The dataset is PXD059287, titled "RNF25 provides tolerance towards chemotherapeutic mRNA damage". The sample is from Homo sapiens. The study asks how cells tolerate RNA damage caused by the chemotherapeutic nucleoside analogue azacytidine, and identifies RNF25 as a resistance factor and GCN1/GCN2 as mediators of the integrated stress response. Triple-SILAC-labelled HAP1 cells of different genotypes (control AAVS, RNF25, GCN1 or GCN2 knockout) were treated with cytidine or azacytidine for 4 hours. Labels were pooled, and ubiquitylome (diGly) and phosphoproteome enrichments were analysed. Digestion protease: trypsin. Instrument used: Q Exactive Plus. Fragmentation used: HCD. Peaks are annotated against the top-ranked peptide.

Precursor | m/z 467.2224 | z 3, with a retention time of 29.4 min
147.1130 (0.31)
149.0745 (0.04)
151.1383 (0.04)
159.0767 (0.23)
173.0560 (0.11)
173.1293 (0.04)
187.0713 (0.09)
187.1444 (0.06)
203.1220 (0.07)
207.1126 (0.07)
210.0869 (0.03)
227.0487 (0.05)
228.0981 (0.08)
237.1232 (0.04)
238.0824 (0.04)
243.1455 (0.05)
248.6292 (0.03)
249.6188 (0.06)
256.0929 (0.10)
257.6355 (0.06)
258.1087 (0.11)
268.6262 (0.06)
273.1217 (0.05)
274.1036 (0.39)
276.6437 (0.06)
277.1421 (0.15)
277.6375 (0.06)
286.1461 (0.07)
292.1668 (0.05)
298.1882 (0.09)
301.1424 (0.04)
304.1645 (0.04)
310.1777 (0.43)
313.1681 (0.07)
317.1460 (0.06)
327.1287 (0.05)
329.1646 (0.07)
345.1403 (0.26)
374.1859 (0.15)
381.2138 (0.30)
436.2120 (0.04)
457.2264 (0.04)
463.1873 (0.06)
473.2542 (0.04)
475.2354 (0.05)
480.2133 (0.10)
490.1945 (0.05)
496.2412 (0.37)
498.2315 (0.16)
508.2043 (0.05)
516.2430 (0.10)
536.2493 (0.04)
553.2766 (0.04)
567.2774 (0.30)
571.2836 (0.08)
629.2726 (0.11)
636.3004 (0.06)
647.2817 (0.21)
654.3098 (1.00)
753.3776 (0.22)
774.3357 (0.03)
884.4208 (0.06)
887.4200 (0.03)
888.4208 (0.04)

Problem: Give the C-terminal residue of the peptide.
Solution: Lysine, i.e. K.

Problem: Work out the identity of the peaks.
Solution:
y1 147.1130
y2 310.1777
y3 381.2138
y4 496.2412
y5 567.2774
y6 654.3098
y7 753.3776
y8 884.4208
b2 173.0560
b3 274.1036
b4 516.2430
b5 647.2817
y2-H2O 292.1668
y6-H2O 636.3004
b3-H2O 256.0929
b4-H2O 498.2315
b4-H2O^2 249.6188
b5-H2O 629.2726
GT internal 159.0767
AD internal 187.0713
ADA internal 258.1087
SADA internal 345.1403
K[GG]M internal 374.1859
TK[GG]M-H2O internal 457.2264
K[GG]MV internal 473.2542
TK[GG]M internal 475.2354

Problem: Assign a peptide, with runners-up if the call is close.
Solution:
* DGTK[GG]MVSADAYK [0.99]